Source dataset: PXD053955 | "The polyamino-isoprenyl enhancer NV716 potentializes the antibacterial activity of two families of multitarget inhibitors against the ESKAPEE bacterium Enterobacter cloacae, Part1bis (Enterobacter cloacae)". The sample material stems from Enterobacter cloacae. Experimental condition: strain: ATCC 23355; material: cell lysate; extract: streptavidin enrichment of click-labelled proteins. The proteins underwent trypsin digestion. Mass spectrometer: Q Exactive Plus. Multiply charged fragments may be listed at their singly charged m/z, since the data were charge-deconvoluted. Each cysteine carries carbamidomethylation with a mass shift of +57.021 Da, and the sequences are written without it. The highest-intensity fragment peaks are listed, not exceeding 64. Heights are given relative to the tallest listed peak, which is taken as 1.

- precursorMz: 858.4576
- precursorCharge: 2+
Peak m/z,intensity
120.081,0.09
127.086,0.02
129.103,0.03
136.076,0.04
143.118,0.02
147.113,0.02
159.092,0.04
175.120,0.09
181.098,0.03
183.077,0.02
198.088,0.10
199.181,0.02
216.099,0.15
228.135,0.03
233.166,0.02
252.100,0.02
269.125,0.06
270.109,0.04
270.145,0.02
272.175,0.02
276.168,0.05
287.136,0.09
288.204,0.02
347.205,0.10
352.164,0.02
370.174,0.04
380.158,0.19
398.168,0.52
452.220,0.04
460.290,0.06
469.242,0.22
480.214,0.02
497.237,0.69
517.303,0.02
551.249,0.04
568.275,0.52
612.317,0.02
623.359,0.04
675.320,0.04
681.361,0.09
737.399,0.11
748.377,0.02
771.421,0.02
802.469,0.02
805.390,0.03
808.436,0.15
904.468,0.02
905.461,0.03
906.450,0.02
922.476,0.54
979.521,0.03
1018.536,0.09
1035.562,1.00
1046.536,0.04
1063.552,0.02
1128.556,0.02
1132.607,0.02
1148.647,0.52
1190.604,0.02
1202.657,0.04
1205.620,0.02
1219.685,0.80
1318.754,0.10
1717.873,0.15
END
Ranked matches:
1. (pyro)-QASQVAILNANYIATR | 0.99
Elemental formula: C75H122N22O24 | Monoisotopic mass: 1714.9002 Da | Matched intensity: 88% | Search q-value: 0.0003 | Source protein: Glycine dehydrogenase (decarboxylating) (gcvP, A0A2T4XXP2) | Location: 780-795 | Taxon: Enterobacter cloacae | Measured neutral mass: 1714.901 Da
Ions assigned: imm(Y) at 136.076, y(1) at 175.120, b(2) at 183.077, SQ-H2O internal at 198.088, SQ internal at 216.099, QV internal at 228.135, b(3)-H2O at 252.100, ASQ-H2O internal at 269.125, b(3) at 270.109, y(2) at 276.168, ASQ internal at 287.136, y(3) at 347.205, a(4) at 370.174, b(4)-H2O at 380.158, b(4) at 398.168, y(4) at 460.290, a(5) at 469.242, b(5)-NH3 at 480.214, b(5) at 497.237, b(6)-NH3 at 551.249, b(6) at 568.275, y(5) at 623.359, b(7) at 681.361, y(6) at 737.399, y(7) at 808.436, y(8)-H2O at 904.468, y(8) at 922.476, b(10) at 979.521, y(9)-NH3 at 1018.536, y(9) at 1035.562, y(10) at 1148.647, y(11)-NH3 at 1202.657, y(11) at 1219.685, y(12) at 1318.754